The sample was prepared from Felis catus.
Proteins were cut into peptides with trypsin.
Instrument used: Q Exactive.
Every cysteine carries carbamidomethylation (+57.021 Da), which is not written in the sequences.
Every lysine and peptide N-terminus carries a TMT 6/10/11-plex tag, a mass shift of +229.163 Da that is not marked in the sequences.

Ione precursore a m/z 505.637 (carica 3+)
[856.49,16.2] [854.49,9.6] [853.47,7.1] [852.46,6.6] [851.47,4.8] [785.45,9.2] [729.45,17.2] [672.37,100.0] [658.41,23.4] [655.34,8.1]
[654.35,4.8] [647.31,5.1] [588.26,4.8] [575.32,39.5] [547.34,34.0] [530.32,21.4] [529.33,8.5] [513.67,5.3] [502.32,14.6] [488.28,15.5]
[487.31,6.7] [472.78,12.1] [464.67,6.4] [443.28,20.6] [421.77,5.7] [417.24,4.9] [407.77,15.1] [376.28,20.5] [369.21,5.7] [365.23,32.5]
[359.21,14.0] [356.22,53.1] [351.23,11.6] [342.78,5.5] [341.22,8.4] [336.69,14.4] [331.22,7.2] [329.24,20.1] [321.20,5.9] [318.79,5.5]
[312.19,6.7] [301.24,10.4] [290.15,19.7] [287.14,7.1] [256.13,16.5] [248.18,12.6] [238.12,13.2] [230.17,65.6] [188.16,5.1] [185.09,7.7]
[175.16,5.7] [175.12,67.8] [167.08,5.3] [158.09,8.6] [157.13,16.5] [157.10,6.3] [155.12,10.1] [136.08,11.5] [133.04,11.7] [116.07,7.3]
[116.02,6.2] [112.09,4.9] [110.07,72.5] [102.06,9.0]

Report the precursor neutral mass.
1513.889 Da; that is (m/z − 1.00728) times 3.

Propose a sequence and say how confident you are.
VVQ[Deamidated]DLAARTRR [very likely, 95%]

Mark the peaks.
immonium R-NH3	112.09
y1-NH3	158.09
y1	175.12
a1	301.24
y5-H2O^2	321.20
b1	329.24
y2	331.22
b4-H2O	654.35
b4-NH3	655.34
b4	672.37
b5	785.45
b6	856.49

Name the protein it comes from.
Laminin subunit beta 2 (LAMB2, A0ABI8ASV9), residues 1203 to 1213.

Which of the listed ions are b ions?
b1, b4, b5 and b6.

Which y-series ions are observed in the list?
y1 and y2.

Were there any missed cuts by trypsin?
2, located after R8 and R10.